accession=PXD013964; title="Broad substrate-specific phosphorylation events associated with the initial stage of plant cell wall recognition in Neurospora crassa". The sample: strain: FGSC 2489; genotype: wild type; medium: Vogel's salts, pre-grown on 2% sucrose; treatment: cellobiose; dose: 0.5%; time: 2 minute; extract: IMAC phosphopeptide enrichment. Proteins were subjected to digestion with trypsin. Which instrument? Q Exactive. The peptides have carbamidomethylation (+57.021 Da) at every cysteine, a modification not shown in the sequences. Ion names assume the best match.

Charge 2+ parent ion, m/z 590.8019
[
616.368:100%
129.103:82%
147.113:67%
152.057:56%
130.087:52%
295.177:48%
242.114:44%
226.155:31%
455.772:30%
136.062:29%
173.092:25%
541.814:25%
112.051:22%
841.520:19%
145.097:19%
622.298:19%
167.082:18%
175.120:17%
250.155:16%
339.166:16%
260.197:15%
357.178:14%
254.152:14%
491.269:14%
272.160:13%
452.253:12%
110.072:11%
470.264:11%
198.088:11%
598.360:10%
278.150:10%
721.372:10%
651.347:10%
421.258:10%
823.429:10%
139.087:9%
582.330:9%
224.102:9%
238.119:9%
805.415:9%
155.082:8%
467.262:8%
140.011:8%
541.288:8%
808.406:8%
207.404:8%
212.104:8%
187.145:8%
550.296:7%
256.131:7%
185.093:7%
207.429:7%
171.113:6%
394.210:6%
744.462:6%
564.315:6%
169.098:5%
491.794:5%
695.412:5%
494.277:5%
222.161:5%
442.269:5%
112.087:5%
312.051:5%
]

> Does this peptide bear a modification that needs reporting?
Yep: phosphorylation on S3.

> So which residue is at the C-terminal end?
Lysine, K.

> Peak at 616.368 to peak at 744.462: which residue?
A residue mass of 128.095, that of lysine (K), matches the observed gap of 128.094.

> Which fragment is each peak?
y1 +K at 147.113; y2 +I at 260.197; y6 at 616.368; y7 +K at 744.462; y8 +P at 841.520; y8++ at 421.258; b2 +TA at 173.092; y1-H2O at 129.103; y1-NH3 at 130.087; y6-H2O at 598.360; y9-H3PO4++ at 455.772; b2-H2O at 155.082; b3-H3PO4 at 242.114; b4-H3PO4 at 339.166; b5-H3PO4 at 467.262; b6-H3PO4 at 564.315; b9-H3PO4 at 823.429; a2 at 145.097; p-H3PO4++ at 541.814; PK internal at 226.155; PGT-H2O internal at 238.119; PGT internal at 256.131; PGTT internal at 357.178; PGTTI internal at 470.264

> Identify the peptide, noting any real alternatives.
TAS[Phospho]PKPGTTIK, confident, 99%

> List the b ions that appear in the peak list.
b2.

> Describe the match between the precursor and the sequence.
-0.7 ppm, based on a calculated m/z of 590.8023.